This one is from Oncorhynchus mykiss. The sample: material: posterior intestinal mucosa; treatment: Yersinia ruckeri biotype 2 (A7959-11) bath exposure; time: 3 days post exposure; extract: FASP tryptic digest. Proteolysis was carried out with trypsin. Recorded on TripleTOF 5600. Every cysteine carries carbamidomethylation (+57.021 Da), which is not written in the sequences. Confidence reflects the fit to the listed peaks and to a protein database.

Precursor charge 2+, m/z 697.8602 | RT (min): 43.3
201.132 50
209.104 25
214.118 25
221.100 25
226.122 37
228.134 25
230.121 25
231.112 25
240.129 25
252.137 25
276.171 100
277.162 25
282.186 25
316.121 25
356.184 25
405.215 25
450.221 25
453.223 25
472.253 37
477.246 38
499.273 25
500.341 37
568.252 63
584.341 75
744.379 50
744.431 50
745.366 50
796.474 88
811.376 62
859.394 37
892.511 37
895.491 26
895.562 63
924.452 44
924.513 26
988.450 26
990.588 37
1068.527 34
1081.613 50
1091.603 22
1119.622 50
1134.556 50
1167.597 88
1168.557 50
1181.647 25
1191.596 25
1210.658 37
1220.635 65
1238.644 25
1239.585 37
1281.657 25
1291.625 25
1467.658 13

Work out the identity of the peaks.
453.223 y3+ +MFR | 568.252 y4+ +D | 811.376 y6+ +KD | 924.452 y7+ +L | 1167.597 y9+ +DK | 228.134 b2+ +NI | 584.341 b5+ +DKL

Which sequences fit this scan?
NIDKLKDDMFR 98%

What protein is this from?
glucuronosyltransferase (GSONMT00074562001, A0A060VSE8), residues 112 to 122 (other genes whose proteins hold it: 1).

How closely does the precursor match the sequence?
Calculation gives m/z 697.8585, hence an error of +2.5 ppm.